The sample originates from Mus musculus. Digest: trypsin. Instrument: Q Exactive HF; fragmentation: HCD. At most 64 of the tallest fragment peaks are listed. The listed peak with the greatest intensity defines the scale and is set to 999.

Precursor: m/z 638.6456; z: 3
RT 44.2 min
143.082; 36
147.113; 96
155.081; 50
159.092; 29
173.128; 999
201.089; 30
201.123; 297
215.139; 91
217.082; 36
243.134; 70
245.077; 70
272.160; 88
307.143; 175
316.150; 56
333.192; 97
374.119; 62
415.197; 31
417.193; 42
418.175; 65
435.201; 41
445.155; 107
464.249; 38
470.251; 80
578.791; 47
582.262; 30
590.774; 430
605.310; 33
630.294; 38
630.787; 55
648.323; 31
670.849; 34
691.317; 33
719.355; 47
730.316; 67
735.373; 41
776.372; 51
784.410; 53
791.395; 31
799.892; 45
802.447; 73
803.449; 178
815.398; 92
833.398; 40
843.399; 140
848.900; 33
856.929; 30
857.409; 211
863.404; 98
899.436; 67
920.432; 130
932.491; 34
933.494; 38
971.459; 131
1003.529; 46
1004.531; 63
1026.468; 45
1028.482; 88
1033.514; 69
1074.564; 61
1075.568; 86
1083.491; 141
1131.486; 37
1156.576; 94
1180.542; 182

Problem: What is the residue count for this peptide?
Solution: 16 residues.

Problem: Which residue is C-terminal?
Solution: Lysine, written K.

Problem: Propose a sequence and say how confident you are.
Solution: SLDEEAIKEN[Deamidated]NSIHWK, probability 0.95

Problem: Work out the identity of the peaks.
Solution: 173.128 a(2); 201.123 b(2); 857.409 y(14)^2; 445.155 int(DEEA); 333.192 y(2); 147.113 y(1); 1156.576 y(9); 1028.482 y(8); 470.251 y(3); 245.077 int(DE); 899.436 y(7); 374.119 int(DEE); 316.150 b(3); 784.410 y(6); 578.791 y(9)^2; 799.892 y(13)^2; 735.373 y(12)^2; 217.082 int(DE-CO); 670.849 y(11)^2; 848.900 y(14)-NH3^2; 201.089 int(EA); 159.092 immonium W

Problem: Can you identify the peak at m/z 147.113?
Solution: That peak, m/z 147.113, is y(1): the last residue (K), charge 1+.